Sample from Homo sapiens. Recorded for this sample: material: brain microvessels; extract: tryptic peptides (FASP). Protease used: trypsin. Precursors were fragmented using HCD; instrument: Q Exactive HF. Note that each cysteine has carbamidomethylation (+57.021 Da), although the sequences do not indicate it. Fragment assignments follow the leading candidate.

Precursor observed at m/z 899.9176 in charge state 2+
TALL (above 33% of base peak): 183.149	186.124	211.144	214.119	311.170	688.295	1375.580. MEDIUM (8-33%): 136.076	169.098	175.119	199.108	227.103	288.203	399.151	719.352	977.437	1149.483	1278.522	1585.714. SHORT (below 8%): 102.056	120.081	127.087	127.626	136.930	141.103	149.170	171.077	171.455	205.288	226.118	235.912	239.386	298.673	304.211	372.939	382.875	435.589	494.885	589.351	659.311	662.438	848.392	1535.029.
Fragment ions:
175.119 → y1
288.203 → y2
719.352 → y6
848.392 → y7
977.437 → y8
1149.483 → y10
1278.522 → y11
1375.580 → y12
688.295 → y12^2
1585.714 → y14
214.119 → b2
311.170 → b3
186.124 → a2
183.149 → int(PI-CO)
199.108 → int(PE-CO)
211.144 → int(PI)
227.103 → int(PE)
399.151 → int(PEGD)
102.056 → imm. E
Top hit: NVPIPEGDEEGNMELR (prob. 0.99)
Formula: C74H119N21O29S | Error: +0.2 ppm | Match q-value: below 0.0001 | Protein's organism: Homo sapiens | Precursor neutral mass: 1797.821 Da | Cleavage: one end was not made by the enzyme | Order not fixed by the main ion series: N1-V2, G7-D8, G11-E14